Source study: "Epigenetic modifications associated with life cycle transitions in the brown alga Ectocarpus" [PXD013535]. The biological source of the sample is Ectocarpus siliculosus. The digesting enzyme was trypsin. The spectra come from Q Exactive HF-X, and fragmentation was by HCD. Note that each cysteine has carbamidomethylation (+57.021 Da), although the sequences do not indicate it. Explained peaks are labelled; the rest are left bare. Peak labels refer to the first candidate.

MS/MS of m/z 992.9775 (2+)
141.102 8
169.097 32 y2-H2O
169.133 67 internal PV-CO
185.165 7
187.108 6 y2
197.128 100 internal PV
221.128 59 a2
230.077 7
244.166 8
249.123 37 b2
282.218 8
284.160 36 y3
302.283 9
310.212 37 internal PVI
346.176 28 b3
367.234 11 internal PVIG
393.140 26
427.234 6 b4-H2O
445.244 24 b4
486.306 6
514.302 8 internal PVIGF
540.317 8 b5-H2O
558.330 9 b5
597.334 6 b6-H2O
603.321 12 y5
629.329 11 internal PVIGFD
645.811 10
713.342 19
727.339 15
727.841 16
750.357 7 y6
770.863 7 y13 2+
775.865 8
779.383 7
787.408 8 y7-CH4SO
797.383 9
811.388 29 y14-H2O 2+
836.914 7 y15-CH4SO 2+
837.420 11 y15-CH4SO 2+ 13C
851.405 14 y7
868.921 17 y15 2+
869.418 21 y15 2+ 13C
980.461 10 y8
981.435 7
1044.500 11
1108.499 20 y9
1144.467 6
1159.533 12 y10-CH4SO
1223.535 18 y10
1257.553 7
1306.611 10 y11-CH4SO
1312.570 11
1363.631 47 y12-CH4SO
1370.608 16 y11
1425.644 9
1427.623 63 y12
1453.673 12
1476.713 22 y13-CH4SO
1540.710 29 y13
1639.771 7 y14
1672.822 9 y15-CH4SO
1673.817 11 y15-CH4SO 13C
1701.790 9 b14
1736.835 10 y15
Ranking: {"TFPVIGFDQETM(ox)RYPAP": 0.99}
Mass error: +0.2 ppm | Share of listed intensity explained: 80% | Bonds covered: 13 of 16 | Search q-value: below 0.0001